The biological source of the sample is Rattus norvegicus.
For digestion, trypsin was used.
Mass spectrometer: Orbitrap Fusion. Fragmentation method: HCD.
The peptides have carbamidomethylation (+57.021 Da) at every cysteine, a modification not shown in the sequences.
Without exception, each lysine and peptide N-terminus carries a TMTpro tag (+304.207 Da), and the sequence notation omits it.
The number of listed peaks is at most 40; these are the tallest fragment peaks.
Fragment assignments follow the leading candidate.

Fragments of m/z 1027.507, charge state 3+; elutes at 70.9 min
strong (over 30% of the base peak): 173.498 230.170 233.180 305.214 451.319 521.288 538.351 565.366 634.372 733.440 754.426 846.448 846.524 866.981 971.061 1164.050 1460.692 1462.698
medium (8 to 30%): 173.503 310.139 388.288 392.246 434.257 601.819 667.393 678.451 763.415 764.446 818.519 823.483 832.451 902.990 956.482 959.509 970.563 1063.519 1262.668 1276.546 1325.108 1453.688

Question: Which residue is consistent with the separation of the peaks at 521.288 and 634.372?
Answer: They sit 113.084 apart, and that matches leucine or isoleucine (L/I) (residue mass 113.084).

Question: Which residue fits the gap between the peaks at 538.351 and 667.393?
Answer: A gap of 129.042 fits glutamate (E), residue mass 129.043.

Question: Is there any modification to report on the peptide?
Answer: No, there is none to report.

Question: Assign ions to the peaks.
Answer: 538.351 is y2 | 451.319 is y1 | 754.426 is y4 | 521.288 is b2 | 305.214 is tag ion | 634.372 is b3 | 846.448 is b12 2+ | 1164.050 is b17 2+ | 392.246 is b1 | 959.509 is b6-NH3 | 1276.546 is y8 | 667.393 is y3 | 902.990 is b13 2+ | 956.482 is y6 | 763.415 is b4 | 601.819 is b8 2+

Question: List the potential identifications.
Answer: SEIEGRPETIFQLCCSDSESK [almost certain, 99%]

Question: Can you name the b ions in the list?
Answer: b1, b2, b3, b4, b8, b12, b13 and b17.

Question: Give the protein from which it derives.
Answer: TIAM Rac1 associated GEF 2 (Tiam2, D3ZMS5), residues 1442 to 1462.

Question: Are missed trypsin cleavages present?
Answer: No missed cleavages.